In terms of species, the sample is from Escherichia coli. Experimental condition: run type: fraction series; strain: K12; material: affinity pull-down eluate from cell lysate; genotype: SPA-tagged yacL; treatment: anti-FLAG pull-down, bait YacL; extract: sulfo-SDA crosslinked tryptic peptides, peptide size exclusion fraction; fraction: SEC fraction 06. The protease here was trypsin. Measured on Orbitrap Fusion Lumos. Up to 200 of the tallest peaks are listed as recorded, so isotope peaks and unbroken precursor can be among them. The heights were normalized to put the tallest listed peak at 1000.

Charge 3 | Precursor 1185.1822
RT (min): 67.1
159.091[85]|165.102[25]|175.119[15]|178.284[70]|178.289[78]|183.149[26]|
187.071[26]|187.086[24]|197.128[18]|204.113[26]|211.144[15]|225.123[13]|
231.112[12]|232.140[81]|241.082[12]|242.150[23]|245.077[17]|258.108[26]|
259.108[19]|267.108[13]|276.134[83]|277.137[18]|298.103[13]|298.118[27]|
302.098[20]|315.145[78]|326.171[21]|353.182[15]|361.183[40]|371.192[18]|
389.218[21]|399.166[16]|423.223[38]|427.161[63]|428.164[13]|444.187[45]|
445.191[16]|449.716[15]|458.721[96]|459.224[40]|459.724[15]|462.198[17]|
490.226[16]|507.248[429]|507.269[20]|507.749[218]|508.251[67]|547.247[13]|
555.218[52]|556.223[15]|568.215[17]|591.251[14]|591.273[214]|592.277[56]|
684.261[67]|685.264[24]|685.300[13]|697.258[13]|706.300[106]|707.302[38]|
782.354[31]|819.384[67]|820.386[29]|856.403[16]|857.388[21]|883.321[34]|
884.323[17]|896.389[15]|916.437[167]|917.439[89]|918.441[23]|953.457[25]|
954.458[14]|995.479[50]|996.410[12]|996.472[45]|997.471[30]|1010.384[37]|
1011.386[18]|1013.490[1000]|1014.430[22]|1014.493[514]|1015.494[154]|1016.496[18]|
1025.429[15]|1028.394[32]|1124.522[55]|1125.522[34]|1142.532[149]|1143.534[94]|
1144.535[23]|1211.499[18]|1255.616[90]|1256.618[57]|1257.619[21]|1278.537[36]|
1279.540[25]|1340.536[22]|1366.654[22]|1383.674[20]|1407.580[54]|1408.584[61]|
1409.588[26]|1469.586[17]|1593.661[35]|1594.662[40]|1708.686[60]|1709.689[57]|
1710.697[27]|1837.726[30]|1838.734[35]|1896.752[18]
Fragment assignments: 175.12 is y1+; 232.14 is y2+; 361.18 is y3+; 490.23 is y4+; 591.27 is y5+; 706.30 is y6+; 819.38 is y7+; 916.44 is y8+; 458.72 is y8++; 1013.49 is y9+; 507.25 is y9++; 1142.53 is y10+; 1255.62 is y11+; 1383.67 is y12+; 241.08 is b2+; 427.16 is b3+; 555.22 is b4+; 684.26 is b5+; 1028.39 is b8+; 1278.54 is b10+; 1407.58 is b11+; 1593.66 is b12+; 1708.69 is b13+; 1837.73 is b14+; 449.72 is y8-H2O++; 995.48 is y9-H2O+; 1124.52 is y10-H2O+; 1366.65 is y12-NH3+; 1010.38 is b8-H2O+; 399.17 is a3+; 183.15 is int. PL-CO; 187.07 is int. EG; 211.14 is int. PL; 242.15 is int. QL; 245.08 is int. DE; 258.11 is int. QE; 267.11 is int. HE; 276.13 is int. FQ; 302.10 is int. DEG; 315.15 is int. WQ; 326.17 is int. PLD; 353.18 is int. QLE-H2O; 371.19 is int. QLE; 389.22 is int. FQL; 423.22 is int. PPLD; 444.19 is int. EWQ; 462.20 is int. GEFQ; 568.22 is int. HEWD; 685.30 is int. PLDTEE; 159.09 is imm W; 277.14 is int. FQ isotope; 428.16 is b3+ isotope; 445.19 is int. EWQ isotope; 459.22 is y8++ isotope; 459.72 is y8++ 2nd isotope; 507.75 is y9++ isotope; 508.25 is y9++ 2nd isotope; 556.22 is b4+ isotope; 592.28 is y5+ isotope; 685.26 is b5+ isotope; 707.30 is y6+ isotope; 820.39 is y7+ isotope; 917.44 is y8+ isotope; 918.44 is y8+ 2nd isotope; 1011.39 is b8-H2O+ isotope; 1014.49 is y9+ isotope; 1015.49 is y9+ 2nd isotope; 1016.50 is y9+ 3rd isotope; 1125.52 is y10-H2O+ isotope; 1143.53 is y10+ isotope; 1144.54 is y10+ 2nd isotope; 1256.62 is y11+ isotope; 1257.62 is y11+ 2nd isotope; 1279.54 is b10+ isotope; 1408.58 is b11+ isotope; 1409.59 is b11+ 2nd isotope; 1594.66 is b12+ isotope; 1709.69 is b13+ isotope; 1710.70 is b13+ 2nd isotope; 1838.73 is b14+ isotope
Candidates, best first: {"[Gln->pyro-Glu]-QEWQEENTLHEWDEGEFQLEPPLDTEEGR": 0.99}
Calculated mass: 3552.5230 Da; Mass error: +0.5 ppm; Matched intensity: 88%; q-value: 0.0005; Protein match: Acidic protein MsyB (msyB, P25738)